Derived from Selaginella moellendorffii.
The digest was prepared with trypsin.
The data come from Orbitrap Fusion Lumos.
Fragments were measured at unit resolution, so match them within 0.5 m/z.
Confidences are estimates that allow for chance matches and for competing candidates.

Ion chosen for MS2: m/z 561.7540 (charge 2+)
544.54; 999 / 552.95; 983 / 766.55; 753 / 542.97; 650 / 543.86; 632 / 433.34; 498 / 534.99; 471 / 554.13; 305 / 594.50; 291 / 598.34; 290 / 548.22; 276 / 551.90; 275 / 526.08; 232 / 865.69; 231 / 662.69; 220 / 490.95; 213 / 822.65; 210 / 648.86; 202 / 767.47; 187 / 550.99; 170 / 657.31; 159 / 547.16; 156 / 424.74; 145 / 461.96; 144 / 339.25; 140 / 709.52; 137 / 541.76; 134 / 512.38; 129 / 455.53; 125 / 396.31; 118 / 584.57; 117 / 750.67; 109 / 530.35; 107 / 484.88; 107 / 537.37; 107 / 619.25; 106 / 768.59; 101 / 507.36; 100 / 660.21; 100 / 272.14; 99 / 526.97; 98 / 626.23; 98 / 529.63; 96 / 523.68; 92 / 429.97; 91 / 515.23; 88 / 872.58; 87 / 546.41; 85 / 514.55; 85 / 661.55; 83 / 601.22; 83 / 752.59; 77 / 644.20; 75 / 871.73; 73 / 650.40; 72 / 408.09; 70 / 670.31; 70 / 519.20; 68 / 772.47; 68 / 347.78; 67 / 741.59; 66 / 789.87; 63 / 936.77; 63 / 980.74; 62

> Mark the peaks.
507.36 y5
594.50 y6
709.52 y7
766.55 y8
865.69 y9
433.34 y9^2
339.25 b3-18
396.31 b4-18
512.38 b5-17
598.34 b6-18
552.95 p-18^2
767.47 y8 isotope

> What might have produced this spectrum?
1. EQVGDSSTGSR, probability 0.95

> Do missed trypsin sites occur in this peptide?
No, none.

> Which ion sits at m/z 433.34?
The ion y9^2 accounts for m/z 433.34: the last 9 residues (VGDSSTGSR), charge 2+.